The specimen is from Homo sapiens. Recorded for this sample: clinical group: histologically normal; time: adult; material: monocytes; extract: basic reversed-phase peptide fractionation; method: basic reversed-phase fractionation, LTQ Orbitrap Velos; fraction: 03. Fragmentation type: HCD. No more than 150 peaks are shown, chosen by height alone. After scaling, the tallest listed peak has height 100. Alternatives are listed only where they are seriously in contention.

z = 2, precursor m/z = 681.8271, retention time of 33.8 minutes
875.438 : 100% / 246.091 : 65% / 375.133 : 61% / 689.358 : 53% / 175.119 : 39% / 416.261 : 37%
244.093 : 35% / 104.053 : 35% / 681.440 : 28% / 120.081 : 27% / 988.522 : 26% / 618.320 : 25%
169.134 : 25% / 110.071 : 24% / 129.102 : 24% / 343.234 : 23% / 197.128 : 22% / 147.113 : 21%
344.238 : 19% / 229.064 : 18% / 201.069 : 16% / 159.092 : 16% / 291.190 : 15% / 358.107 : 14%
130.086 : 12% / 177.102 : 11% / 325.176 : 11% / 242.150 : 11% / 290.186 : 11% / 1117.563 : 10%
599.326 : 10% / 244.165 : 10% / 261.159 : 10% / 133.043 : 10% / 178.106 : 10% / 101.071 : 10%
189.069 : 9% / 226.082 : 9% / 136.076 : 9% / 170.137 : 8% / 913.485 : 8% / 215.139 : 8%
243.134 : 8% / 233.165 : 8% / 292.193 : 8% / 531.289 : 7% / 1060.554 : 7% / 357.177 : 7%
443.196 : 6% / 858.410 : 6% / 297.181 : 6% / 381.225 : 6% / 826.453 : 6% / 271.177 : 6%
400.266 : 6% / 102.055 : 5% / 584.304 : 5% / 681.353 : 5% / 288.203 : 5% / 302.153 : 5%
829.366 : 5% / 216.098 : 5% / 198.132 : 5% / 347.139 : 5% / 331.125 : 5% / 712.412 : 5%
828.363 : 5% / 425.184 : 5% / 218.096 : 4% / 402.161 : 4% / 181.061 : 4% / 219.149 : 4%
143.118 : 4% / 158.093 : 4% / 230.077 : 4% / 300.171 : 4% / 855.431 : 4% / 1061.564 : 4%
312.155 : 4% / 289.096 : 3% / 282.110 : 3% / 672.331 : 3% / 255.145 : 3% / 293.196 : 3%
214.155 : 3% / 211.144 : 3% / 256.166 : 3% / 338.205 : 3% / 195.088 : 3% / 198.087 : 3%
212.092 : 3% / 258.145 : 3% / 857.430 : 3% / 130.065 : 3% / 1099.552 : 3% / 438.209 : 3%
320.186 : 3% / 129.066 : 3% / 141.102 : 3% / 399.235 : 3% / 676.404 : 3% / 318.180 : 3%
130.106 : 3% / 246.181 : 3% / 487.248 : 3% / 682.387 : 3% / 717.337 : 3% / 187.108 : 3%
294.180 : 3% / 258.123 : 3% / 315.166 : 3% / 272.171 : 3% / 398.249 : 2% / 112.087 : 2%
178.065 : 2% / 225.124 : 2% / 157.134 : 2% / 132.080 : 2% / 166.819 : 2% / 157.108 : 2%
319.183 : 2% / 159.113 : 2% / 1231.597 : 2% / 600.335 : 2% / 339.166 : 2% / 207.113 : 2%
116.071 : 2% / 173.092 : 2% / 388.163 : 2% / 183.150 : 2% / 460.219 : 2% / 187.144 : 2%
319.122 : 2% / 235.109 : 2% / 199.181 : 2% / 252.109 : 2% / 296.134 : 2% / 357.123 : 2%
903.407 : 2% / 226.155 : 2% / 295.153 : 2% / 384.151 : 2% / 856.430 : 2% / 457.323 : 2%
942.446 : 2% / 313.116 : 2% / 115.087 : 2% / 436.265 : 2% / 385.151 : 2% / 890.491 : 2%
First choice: MNEIWASDQIR (prob. 0.99)
Mods: none; Chemical formula: C58H91N17O19S; From protein: Trifunctional enzyme subunit alpha, mitochondrial (HADHA, P40939); Position in protein: 76-86
Peak identities:
mz,ion
175.119,y1
288.203,y2
416.261,y3
531.289,y4
618.320,y5
689.358,y6
875.438,y7
988.522,y8
1117.563,y9
1231.597,y10
246.091,b2
375.133,b3
157.108,y1-18
158.093,y1-17
271.177,y2-17
398.249,y3-18
399.235,y3-17
672.331,y6-17
857.430,y7-18
858.410,y7-17
1099.552,y9-18
229.064,b2-17
357.123,b3-18
358.107,b3-17
218.096,a2
347.139,a3
214.155,internal QI-28
215.139,internal EI-28
216.098,internal NE-28
225.124,internal EI-18
226.082,internal NE-18
242.150,internal QI
243.134,internal EI
244.093,internal NE
258.123,internal WA
300.171,internal IW
313.116,internal SDQ-18
331.125,internal SDQ
339.166,internal NEI-18
357.177,internal NEI
402.161,internal ASDQ
101.071,imm Q
102.055,imm E
104.053,imm M
112.087,imm R-17
159.092,imm W